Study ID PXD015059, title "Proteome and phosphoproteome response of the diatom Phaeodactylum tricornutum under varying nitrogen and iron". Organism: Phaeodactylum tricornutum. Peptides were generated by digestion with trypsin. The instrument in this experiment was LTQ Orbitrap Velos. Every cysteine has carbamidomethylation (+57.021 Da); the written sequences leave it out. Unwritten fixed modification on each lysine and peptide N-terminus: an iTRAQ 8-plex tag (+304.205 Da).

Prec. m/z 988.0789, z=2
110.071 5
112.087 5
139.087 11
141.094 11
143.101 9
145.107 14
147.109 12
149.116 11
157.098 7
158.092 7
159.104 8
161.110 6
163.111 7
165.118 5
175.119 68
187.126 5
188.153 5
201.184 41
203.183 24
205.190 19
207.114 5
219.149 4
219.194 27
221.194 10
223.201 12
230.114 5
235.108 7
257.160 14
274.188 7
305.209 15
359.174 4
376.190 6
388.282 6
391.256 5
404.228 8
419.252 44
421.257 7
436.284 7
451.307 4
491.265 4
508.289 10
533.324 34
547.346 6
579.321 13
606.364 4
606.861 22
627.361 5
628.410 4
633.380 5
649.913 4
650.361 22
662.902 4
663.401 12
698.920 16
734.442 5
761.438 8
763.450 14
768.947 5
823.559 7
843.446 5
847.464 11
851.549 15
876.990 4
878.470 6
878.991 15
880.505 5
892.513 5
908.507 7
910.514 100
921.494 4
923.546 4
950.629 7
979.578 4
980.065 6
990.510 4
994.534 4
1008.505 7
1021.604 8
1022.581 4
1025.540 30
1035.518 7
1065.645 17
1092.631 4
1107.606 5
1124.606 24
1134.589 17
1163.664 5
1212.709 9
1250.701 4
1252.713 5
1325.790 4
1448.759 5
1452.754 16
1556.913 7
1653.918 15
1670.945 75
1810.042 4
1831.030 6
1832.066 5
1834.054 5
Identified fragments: 175.12 is y1 +R, 274.19 is y2 +V, 421.26 is y3 +F, 508.29 is y4 +S, 579.32 is y5 +A, 650.36 is y6 +A, 763.45 is y7 +I, 910.51 is y8 +F, 1025.54 is y9 +D, 1124.61 is y10 +V, 1556.91 is y11 +K, 419.25 is b1 +N, 851.55 is b2 +K, 950.63 is b3 +V, 1065.65 is b4 +D, 1212.71 is b5 +F, 1325.79 is b6 +I, 663.40 is b6²⁺, 698.92 is b7²⁺ +A, 734.44 is b8²⁺ +A, 158.09 is y1-NH3, 257.16 is y2-NH3, 404.23 is y3-NH3, 491.27 is y4-NH3, 892.51 is y8-H2O, 1008.51 is y9-NH3, 768.95 is b9-H2O²⁺, 391.26 is a1, 823.56 is a2, 979.58 is prec-NH3²⁺, 207.11 is internal SF-CO, 230.11 is internal AAS, 235.11 is internal SF, 112.09 is immonium R-NH3
Proposed peptides:
#1 NKVDFIAASFVR [0.99]
Modifications: only the fixed ones
Elemental formula: C77[13C]14H147N23[15N]2O23
Intensity explained: 44%
Cleavages seen: 11 of 11
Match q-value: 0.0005
Taxon: Phaeodactylum tricornutum